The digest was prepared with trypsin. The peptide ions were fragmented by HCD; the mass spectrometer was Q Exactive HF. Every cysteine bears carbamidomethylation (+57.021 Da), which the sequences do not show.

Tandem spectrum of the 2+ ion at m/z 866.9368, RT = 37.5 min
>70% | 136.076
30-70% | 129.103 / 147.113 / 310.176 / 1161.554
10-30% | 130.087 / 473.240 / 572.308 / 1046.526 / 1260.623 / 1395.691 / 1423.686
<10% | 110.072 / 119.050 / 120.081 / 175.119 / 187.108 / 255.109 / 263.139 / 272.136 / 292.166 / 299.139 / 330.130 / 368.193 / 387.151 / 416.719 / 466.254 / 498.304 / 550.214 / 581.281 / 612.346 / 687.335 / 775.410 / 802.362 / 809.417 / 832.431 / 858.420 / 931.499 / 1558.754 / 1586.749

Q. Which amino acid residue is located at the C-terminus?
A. Lysine [K].

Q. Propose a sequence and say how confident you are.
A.
  DRLLNYGVDDVYYK - 99%

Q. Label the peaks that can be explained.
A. [(136.08, "Y immonium"), (310.18, "y2"), (1161.55, "b10"), (147.11, "y1"), (129.10, "y1-H2O"), (473.24, "y3"), (130.09, "y1-NH3"), (1260.62, "b11"), (1423.69, "b12"), (1046.53, "b9"), (572.31, "y4"), (1395.69, "a12"), (809.42, "y13++"), (292.17, "y2-H2O"), (255.11, "b2-NH3"), (832.43, "b7"), (612.35, "b5"), (687.34, "y5"), (931.50, "b8"), (581.28, "b10++"), (498.30, "b4"), (775.41, "b6"), (1558.75, "a13"), (368.19, "b3-NH3"), (1586.75, "b13"), (330.13, "internal-VDD"), (272.14, "b2"), (858.42, "parent-NH3++"), (466.25, "b8++"), (263.14, "internal-VY"), (387.15, "internal-GVDD"), (416.72, "b7++"), (802.36, "y6")]